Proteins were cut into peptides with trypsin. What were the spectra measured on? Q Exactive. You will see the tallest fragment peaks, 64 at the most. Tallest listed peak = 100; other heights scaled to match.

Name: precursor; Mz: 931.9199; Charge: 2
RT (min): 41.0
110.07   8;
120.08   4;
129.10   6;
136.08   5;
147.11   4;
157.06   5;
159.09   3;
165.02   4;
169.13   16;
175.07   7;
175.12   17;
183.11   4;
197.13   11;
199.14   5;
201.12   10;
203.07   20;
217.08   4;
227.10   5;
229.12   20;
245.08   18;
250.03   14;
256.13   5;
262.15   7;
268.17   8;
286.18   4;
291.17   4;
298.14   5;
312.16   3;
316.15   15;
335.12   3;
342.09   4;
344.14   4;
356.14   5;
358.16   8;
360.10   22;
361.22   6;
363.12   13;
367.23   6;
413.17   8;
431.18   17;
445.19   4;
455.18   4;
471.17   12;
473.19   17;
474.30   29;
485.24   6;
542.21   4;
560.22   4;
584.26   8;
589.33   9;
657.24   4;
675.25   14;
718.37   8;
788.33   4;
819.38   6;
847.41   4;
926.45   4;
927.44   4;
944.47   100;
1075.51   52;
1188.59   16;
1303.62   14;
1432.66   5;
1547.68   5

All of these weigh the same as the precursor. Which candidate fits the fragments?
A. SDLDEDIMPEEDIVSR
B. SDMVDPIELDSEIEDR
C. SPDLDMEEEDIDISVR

It is A, SDLDEDIMPEEDIVSR. Matched b and y ions by option: 19 for A, 2 for B and 5 for C.

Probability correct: 99%
Interpreted peaks: 175.12 y1; 262.15 y2; 361.22 y3; 474.30 y4; 589.33 y5; 718.37 y6; 847.41 y7; 944.47 y8; 1075.51 y9; 1188.59 y10; 1303.62 y11; 1432.66 y12; 1547.68 y13; 203.07 b2; 316.15 b3; 431.18 b4; 560.22 b5; 675.25 b6; 788.33 b7; 926.45 y8-H2O; 927.44 y8-NH3; 298.14 b3-H2O; 413.17 b4-H2O; 542.21 b5-H2O; 657.24 b6-H2O; 175.07 a2; 201.12 internal DL-CO; 217.08 internal DE-CO; 227.10 internal PE; 229.12 internal DL; 245.08 internal DE; 342.09 internal DED-H2O; 344.14 internal DLD; 356.14 internal PEE; 358.16 internal LDE; 360.10 internal DED; 471.17 internal PEED; 473.19 internal DLDE; 584.26 internal PEEDI